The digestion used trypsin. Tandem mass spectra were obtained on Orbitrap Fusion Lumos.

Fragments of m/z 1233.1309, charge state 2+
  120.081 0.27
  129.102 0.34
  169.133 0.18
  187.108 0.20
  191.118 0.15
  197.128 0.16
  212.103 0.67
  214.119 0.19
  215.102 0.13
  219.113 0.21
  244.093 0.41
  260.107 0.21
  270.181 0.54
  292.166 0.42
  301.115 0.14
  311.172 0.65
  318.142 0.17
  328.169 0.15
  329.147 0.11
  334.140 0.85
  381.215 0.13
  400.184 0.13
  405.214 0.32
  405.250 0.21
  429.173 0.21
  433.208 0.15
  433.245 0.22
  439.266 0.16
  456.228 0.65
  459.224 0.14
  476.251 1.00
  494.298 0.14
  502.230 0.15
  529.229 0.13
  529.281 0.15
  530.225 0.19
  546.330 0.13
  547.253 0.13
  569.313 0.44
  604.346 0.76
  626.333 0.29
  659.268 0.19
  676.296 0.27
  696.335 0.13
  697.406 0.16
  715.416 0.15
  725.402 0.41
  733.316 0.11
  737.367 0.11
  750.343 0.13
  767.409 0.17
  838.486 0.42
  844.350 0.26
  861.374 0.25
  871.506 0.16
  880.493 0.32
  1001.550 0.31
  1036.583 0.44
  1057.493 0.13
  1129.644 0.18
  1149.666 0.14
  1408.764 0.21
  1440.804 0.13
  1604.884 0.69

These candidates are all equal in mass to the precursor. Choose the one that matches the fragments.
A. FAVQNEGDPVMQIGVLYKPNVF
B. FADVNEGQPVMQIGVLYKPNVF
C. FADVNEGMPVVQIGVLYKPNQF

It's B: FADVNEGQPVMQIGVLYKPNVF. Matched fragment ions of the b and y series: 11 for A, 16 for B and 6 for C.

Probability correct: 0.99
Peak annotations:
476.251 → y4+
604.346 → y5+
767.409 → y6+
880.493 → y7+
1036.583 → y9+
1149.666 → y10+
1408.764 → y12+
1604.884 → y14+
219.113 → b2+
334.140 → b3+
433.208 → b4+
547.253 → b5+
676.296 → b6+
733.316 → b7+
861.374 → b8+
1057.493 → b10+
459.224 → y4-NH3+
530.225 → b5-NH3+
659.268 → b6-NH3+
844.350 → b8-NH3+
191.118 → a2+
405.214 → a4+
169.133 → internal-PV-CO
187.108 → internal-DV-CO
197.128 → internal-PV
212.103 → internal-PN
214.119 → internal-VN
215.102 → internal-DV
244.093 → internal-NE
260.107 → internal-MQ
270.181 → internal-IGV
292.166 → internal-YK
301.115 → internal-NEG
311.172 → internal-PNV
328.169 → internal-PVM
329.147 → internal-DVN
400.184 → internal-ADVN
405.250 → internal-LYK
429.173 → internal-NEGQ
433.245 → internal-GVLY
439.266 → internal-KPNV
456.228 → internal-QPVM
569.313 → internal-PVMQI
626.333 → internal-PVMQIG
120.081 → F immonium